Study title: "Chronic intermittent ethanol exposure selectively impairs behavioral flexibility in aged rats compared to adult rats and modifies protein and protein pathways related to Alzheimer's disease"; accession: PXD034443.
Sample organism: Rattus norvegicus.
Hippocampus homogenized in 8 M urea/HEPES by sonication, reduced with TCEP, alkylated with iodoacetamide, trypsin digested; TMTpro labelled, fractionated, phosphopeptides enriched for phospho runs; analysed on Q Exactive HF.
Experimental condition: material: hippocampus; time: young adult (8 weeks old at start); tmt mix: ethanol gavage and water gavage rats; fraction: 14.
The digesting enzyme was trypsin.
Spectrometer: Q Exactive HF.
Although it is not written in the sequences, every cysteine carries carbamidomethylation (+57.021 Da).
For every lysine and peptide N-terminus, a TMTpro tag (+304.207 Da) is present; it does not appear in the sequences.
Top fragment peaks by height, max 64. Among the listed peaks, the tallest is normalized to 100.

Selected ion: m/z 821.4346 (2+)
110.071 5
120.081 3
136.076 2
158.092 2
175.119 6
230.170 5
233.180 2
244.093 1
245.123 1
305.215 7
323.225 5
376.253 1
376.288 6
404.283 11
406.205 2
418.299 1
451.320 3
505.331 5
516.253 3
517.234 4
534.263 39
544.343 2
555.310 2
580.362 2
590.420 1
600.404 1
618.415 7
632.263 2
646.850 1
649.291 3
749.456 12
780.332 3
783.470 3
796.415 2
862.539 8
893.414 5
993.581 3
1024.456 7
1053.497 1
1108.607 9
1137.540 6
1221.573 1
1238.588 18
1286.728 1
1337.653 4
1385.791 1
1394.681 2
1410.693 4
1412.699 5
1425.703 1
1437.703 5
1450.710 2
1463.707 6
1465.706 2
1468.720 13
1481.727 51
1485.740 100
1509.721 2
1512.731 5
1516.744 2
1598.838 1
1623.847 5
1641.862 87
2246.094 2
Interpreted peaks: 175.119 is y1, 406.205 is y4, 534.263 is y5, 649.291 is y6, 780.332 is y7, 893.414 is y8, 1024.456 is y9, 1137.540 is y10, 1238.588 is y11, 404.283 is b1, 505.331 is b2, 618.415 is b3, 749.456 is b4, 862.539 is b5, 993.581 is b6, 1108.607 is b7, 158.092 is y1-NH3, 245.123 is y2-NH3, 516.253 is y5-H2O, 517.234 is y5-NH3, 632.263 is y6-NH3, 600.404 is b3-H2O, 376.288 is a1, 590.420 is a3, 1641.862 is parent, 305.215 is whole tag
Putative peptide: VTLMLMDQGSSR (confidence 99%)
Chemical formula: C62[13C]7H121N17[15N]2O22S2; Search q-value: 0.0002; Source protein: TNF receptor-associated factor (Traf3, A0A0G2K7X2)